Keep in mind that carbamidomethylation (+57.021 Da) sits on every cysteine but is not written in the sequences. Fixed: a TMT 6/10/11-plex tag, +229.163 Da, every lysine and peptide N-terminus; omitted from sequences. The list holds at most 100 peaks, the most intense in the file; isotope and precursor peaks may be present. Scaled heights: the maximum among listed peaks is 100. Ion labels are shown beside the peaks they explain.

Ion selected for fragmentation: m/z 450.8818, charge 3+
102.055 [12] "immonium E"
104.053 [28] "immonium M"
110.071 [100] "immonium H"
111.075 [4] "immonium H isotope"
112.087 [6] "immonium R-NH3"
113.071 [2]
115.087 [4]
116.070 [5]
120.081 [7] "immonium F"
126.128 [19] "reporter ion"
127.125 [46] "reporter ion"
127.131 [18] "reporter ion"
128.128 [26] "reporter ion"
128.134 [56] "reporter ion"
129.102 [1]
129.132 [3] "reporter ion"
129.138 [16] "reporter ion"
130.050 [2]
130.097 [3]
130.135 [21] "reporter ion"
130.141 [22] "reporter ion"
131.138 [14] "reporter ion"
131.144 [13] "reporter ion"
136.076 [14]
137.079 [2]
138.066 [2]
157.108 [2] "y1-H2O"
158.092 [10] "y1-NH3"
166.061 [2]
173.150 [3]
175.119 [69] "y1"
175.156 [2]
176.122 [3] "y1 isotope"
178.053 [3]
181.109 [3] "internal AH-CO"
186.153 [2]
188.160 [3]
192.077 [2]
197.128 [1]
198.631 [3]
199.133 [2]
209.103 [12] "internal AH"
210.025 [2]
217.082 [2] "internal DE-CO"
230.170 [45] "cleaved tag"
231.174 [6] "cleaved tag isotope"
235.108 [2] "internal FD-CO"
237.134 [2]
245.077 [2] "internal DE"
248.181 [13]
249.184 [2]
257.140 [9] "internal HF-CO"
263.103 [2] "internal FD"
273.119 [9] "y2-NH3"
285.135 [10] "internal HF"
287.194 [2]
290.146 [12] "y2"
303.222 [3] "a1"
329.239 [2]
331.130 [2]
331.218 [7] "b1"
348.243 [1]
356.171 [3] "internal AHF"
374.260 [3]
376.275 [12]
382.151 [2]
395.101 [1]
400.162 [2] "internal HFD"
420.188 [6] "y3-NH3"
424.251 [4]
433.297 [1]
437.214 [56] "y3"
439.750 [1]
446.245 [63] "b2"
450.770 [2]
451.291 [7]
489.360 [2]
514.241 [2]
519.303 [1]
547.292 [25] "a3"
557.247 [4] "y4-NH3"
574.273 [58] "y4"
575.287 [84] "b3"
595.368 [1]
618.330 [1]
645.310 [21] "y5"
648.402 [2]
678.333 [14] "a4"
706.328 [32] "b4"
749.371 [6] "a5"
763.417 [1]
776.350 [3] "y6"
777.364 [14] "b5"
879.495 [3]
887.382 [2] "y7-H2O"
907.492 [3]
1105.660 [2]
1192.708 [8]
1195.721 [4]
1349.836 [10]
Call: TDEMAHFDR
Confidence: 99%
Modifications: only the fixed ones
Chemical formula: C54[13C]4H88N15[15N]O19S
Matched intensity: 86%
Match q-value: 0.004
Cleavage: one end was not made by the enzyme
Stretches of unproven order: none

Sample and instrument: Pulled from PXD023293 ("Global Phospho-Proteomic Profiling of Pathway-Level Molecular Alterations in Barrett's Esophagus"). Species: Homo sapiens. Conditions of this sample: material: esophageal biopsy; multiplexed: Barrett's esophagus, paired adjacent normal and non-Barrett's control biopsies. Protease used: trypsin. Instrument used: Q Exactive HF-X. Charge deconvolution was applied to those fragments whose charge was readable.